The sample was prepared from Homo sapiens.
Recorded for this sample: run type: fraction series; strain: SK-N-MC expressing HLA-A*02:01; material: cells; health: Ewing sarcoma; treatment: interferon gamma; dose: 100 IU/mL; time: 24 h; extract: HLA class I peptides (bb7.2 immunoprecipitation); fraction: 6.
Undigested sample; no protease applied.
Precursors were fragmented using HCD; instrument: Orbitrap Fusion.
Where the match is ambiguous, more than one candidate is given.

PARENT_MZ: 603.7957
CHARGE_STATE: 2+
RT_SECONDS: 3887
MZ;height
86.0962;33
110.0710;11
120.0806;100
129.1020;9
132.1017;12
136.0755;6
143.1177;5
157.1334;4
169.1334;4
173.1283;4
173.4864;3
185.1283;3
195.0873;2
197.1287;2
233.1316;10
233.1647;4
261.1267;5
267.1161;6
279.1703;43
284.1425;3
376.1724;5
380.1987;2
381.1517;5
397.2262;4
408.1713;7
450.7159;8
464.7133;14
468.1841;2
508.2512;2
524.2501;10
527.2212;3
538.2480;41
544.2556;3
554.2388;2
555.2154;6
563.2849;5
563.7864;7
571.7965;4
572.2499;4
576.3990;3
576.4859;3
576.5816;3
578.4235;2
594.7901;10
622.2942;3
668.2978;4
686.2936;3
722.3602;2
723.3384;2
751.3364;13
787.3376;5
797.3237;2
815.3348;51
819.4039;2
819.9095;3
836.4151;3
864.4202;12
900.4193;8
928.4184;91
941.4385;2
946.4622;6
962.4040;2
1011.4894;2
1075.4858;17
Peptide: M[+15.9949]LSSHGGEIFL
Estimated probability: 0.98
Modified residues: oxidation on M1 | Elemental formula: C53H83N13O17S | Theoretical neutral mass: 1205.5751 Da | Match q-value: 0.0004 | Protein match: Integrator complex subunit 13 (INTS13, Q9NVM9)
Fragment ions: 86.0962 imm. L/I, 110.0710 imm. H, 120.0806 imm. F, 132.1017 y1, 195.0873 internal HG, 197.1287 b2-CH4SO, 233.1316 a2, 261.1267 b2, 279.1703 y2, 381.1517 internal HGGE, 408.1713 b8 2+, 464.7133 b9 2+, 508.2512 b5-CH4SO, 538.2480 b10 2+, 544.2556 a5, 554.2388 b5-H2O, 571.7965 parent-CH4SO 2+, 572.2499 b5, 594.7901 parent-H2O 2+, 622.2942 b7-CH4SO, 686.2936 b7, 751.3364 b8-CH4SO, 787.3376 a8, 797.3237 b8-H2O, 815.3348 b8, 864.4202 b9-CH4SO, 900.4193 a9, 928.4184 b9, 946.4622 y9, 1011.4894 b10-CH4SO, 1075.4858 b10